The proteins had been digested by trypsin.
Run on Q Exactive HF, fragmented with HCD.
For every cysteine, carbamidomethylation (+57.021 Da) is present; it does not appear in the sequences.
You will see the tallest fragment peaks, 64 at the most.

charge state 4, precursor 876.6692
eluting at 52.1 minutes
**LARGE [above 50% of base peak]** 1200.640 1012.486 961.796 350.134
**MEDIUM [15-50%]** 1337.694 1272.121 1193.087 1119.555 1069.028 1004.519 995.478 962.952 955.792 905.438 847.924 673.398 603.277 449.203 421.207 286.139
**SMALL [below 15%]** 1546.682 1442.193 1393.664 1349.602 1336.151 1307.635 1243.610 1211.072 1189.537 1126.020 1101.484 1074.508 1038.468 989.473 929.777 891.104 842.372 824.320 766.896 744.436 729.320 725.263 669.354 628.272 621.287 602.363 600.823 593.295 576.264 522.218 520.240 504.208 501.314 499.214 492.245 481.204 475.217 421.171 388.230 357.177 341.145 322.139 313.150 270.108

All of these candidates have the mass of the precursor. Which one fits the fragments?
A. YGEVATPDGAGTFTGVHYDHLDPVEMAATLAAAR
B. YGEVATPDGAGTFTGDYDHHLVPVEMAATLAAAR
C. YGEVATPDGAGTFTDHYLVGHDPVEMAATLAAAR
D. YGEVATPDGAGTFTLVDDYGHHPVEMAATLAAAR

Option D, YGEVATPDGAGTFTLVDDYGHHPVEMAATLAAAR. Matched b and y fragment ions: 25 for A, 24 for B, 24 for C and 30 for D.

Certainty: 99%
Peak identities:
1200.640 → y12+
961.796 → y28+++
350.134 → b3+
1012.486 → y19++
962.952 → y18++
1119.555 → y21++
1272.121 → y24++
1193.087 → y22++
995.478 → y29+++
1069.028 → y20++
847.924 → y16++
286.139 → int(GEV)
449.203 → b4+
1337.694 → y13+
603.277 → b6-H2O+
905.438 → y17++
421.207 → a4+
673.398 → y7+
1004.519 → y10+
621.287 → b6+
341.145 → int(PDGA)
1442.193 → y28++
1336.151 → y26++
270.108 → int(PDG)
520.240 → b5+
669.354 → y13++
1243.610 → y23++
357.177 → int(GEVA)
744.436 → y8+
388.230 → y4+
602.363 → y6+
1393.664 → y27++
492.245 → a5+
322.139 → a3+
600.823 → y12++
1101.484 → b12-H2O+
501.314 → y5+
1307.635 → y25++
499.214 → int(PDGAGT)
891.104 → y26+++
1349.602 → b14-H2O+
593.295 → a6+